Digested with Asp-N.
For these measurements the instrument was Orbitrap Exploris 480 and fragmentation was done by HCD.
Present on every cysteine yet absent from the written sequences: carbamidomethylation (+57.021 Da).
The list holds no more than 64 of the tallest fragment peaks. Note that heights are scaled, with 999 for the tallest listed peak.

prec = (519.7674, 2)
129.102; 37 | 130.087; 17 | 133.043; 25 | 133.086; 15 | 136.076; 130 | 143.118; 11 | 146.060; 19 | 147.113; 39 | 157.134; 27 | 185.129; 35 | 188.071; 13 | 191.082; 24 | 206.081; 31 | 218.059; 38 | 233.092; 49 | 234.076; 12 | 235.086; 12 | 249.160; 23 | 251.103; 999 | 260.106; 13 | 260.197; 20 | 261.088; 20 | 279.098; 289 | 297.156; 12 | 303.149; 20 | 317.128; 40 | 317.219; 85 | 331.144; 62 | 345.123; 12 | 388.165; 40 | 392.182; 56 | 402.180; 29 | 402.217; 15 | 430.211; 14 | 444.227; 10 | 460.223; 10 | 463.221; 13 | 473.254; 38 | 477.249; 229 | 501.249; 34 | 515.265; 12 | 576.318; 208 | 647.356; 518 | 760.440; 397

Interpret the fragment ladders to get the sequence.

Precursor (2+) at m/z 519.7674: neutral mass 1037.520 Da.

From a start of water plus a proton (19.018), the y ions read from the C-terminal end:
y1 147.113: +128.095 = K
y2 260.197: +113.084 = L/I
y3 317.219: +57.022 = G
y4 477.249: +160.030 = C(+57.02)
y5 576.318: +99.069 = V
y6 647.356: +71.038 = A
y7 760.440: +113.084 = L/I
Between the last y ion and the whole peptide (MH+): 278.09 = possibly D + Y, or M + M(+15.99)

b series from the N-terminal end, starting value H+ (1.007):
b2 279.098: +278.091 = possibly D + Y, or F + M, or M + M(+15.99)
b3 392.182: +113.084 = L/I
b4 463.221: +71.039 = A

Combined: (278.091 Da)LAVCGLK. These steps give only the mass of each gap. Each L may be isoleucine.

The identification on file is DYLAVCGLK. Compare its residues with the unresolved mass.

DY accounts for the 278.091 gap (calc. 278.090).
Calculated mass 1037.522 Da; observed 1037.520 Da.

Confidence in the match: very strong, 99%
Annotated peaks: [(147.113, "y1 +K"), (260.197, "y2 +L"), (317.219, "y3 +G"), (477.249, "y4 +C"), (576.318, "y5 +V"), (647.356, "y6 +A"), (760.440, "y7 +L"), (279.098, "b2 +DY"), (392.182, "b3 +L"), (463.221, "b4 +A"), (129.102, "y1-H2O"), (130.087, "y1-NH3"), (460.223, "y4-NH3"), (261.088, "b2-H2O"), (251.103, "a2"), (157.134, "internal LA-CO"), (185.129, "internal LA"), (218.059, "internal CG"), (260.106, "internal VC"), (317.128, "internal VCG"), (331.144, "internal AVC"), (388.165, "internal AVCG"), (430.211, "internal VCGL"), (444.227, "internal LAVC"), (133.043, "imm C(cam)"), (136.076, "imm Y")]